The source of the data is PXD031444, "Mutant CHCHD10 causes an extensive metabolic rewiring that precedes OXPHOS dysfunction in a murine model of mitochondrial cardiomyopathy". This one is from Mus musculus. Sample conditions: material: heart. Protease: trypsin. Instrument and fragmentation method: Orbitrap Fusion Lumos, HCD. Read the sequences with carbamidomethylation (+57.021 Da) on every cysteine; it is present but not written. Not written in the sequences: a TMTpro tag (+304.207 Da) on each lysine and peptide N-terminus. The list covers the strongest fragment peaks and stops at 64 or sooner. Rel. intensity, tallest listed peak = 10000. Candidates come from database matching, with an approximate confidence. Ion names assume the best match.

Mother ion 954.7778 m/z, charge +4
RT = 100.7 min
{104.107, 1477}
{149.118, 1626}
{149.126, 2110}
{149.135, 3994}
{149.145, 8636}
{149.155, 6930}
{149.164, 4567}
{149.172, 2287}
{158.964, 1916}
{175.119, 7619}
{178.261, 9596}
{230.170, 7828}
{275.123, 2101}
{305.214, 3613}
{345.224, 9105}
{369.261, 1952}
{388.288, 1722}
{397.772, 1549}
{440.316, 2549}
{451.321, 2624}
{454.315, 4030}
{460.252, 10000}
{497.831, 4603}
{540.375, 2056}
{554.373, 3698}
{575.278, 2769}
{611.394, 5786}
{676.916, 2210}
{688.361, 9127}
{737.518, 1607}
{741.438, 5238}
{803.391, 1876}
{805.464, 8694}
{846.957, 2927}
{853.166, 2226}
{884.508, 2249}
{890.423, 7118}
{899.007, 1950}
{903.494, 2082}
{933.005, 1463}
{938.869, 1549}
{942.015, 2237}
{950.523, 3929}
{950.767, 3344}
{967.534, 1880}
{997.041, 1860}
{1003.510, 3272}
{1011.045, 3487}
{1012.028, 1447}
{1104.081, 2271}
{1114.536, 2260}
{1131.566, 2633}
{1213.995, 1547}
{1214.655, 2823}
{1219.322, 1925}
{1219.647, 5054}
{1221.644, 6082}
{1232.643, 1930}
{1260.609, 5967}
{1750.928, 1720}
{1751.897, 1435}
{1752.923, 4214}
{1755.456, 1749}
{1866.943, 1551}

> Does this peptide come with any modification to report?
No, nothing to report.

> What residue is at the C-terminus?
R (arginine).

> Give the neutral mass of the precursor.
The value is 3815.082 Da, the product of (m/z − 1.00728) and 4.

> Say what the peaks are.
  175.119 y1
  345.224 y3
  460.252 y4
  575.278 y5
  688.361 y6
  803.391 y7
  890.423 y8
  1003.510 y9
  1131.566 y10
  1260.609 y11
  846.957 y12(2+)
  903.494 y13(2+)
  967.534 y14(2+)
  1011.045 y15(2+)
  1104.081 y16(2+)
  1232.643 y18(2+)
  737.518 b1
  369.261 b1(2+)
  397.772 b2(2+)
  454.315 b3(2+)
  497.831 b4(2+)
  554.373 b5(2+)
  611.394 b6(2+)
  676.916 b7(2+)
  741.438 b8(2+)
  805.464 b9(2+)
  942.015 b11(2+)
  1214.655 b24(3+)
  1114.536 y10-NH3
  933.005 b11-H2O(2+)
  997.041 b12-H2O(2+)
  950.523 parent-NH3(4+)
  305.214 whole tag
  950.767 parent-NH3(4+) M+1

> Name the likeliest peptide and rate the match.
  KGISLNMEQWSQLKEQISDIDDAVR	high, 99%